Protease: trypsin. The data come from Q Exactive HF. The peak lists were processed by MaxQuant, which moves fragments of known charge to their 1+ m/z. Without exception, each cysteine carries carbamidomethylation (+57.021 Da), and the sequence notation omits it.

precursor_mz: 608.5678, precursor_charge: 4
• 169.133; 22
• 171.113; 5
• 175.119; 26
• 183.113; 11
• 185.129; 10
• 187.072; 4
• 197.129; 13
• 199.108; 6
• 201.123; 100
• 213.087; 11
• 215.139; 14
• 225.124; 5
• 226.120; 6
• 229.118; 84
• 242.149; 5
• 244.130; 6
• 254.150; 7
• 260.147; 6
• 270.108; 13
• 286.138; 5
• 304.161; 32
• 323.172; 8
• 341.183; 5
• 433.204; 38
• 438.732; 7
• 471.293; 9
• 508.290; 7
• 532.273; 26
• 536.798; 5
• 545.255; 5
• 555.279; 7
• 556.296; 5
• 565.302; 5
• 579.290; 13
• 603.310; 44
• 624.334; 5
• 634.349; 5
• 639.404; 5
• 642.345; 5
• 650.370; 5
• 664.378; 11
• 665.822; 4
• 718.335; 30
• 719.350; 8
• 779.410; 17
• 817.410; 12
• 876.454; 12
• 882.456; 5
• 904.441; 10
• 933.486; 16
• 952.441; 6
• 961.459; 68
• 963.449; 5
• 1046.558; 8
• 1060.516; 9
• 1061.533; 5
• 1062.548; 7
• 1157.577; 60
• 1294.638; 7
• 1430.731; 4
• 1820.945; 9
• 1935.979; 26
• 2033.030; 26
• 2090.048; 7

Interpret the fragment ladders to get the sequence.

Precursor record: m/z 608.5678 | charge 4+ | neutral mass 2430.242 Da.

y ladder (C-terminus first), start = water + proton (19.018):
y1 175.119: +156.101 = R
y2 304.161: +129.042 = E
y3 433.204: +129.043 = E
y4 532.273: +99.069 = V
y5 603.310: +71.037 = A
y6 718.335: +115.025 = D
y7 817.410: +99.075 = V
y8 904.441: +87.031 = S
y9 961.459: +57.018 = G
y10 1060.516: +99.057 = V
y11 1157.577: +97.061 = P
y12 1294.638: +137.061 = H
y ion 1820.945: +526.307 = unidentified residues
y ion 1935.979: +115.034 = tentatively D
y ion 2033.030: +97.051 = P
y ion 2090.048: +57.018 = G
Intact peptide (MH+) less the final y ion: 341.20 = unidentified residues

Together the steps give {341.20}GP{115.034}{526.307}HPVGSVDAVEER, with each open stretch written as its mass.

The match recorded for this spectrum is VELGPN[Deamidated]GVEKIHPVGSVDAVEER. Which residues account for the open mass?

Gap 341.20 -> VEL (341.195)
Gap 115.034 -> N[Deamidated] (115.027)
Gap 526.307 -> GVEKI (526.311)
Total: 2430.239 Da calculated, 2430.242 Da from the precursor.

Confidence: 0.90
Peak annotations: 175.119: y1, 304.161: y2, 433.204: y3, 532.273: y4, 603.310: y5, 718.335: y6, 817.410: y7, 904.441: y8, 961.459: y9, 1060.516: y10, 1157.577: y11, 579.290: y11++, 1294.638: y12, 1820.945: y17, 1935.979: y18, 2033.030: y19, 2090.048: y20, 229.118: b2, 201.123: a2, 169.133: PV-CO internal, 171.113: LG internal, 187.072: DA internal, 197.129: PV internal, 213.087: PN[Deamidated] internal, 226.120: VGS-H2O internal, 244.130: VGS internal, 254.150: PVG internal, 270.108: GPN[Deamidated] internal, 286.138: GVE internal, 341.183: PVGS internal, 508.290: EKIH internal, 555.279: PVGSVD internal